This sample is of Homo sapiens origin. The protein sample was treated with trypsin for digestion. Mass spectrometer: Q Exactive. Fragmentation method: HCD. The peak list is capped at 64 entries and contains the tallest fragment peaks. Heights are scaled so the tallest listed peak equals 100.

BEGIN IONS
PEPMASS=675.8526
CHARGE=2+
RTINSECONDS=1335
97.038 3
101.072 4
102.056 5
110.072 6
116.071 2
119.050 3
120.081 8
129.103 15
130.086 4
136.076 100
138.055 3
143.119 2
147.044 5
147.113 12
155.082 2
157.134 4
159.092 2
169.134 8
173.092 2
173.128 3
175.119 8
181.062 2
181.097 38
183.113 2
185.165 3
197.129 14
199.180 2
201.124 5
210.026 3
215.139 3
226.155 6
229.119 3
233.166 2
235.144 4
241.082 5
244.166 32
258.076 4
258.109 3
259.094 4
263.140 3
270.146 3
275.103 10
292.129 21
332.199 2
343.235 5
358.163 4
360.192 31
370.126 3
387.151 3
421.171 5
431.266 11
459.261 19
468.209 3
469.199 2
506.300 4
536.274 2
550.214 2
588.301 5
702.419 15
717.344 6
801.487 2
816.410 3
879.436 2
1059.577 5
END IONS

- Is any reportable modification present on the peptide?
  No, none to report.

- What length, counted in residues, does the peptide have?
  Length: 11 residues.

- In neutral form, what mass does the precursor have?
  1349.691 Da, where the mass equals 2 times (m/z − 1.00728).

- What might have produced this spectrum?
  YQEEVPVYVPK
Reliability: firm, 99%
Not ruled out: none found

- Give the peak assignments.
  136.076 Imm-Y, 244.166 y2, 360.192 internal PVY, 292.129 b2, 459.261 internal VPVY, 702.419 y6, 129.103 y1-H2O, 197.129 internal VP, 147.113 y1, 275.103 b2-NH3, 169.134 internal VP-CO, 226.155 y2-H2O, 1059.577 y9, 201.124 internal EV-CO, 102.056 Imm-E, 421.171 b3, 241.082 internal EE-H2O, 343.235 y3, 259.094 internal EE, 235.144 internal VY-CO, 130.086 y1-NH3, 506.300 y4, 101.072 Imm-Q, 358.163 internal EEV, 387.151 internal QEE, 258.109 internal QE, 229.119 internal EV, 263.140 internal VY, 801.487 y7, 550.214 b4

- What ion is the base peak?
  Peak at m/z 136.076, assigned Imm-Y: the immonium ion of tyrosine.

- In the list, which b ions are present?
  b2, b3 and b4.

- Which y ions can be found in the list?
  y1, y2, y3, y4, y6, y7 and y9.

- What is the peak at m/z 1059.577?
  The ion observed at m/z 1059.577 is y9. It represents the last 9 residues (EEVPVYVPK), charge 1+.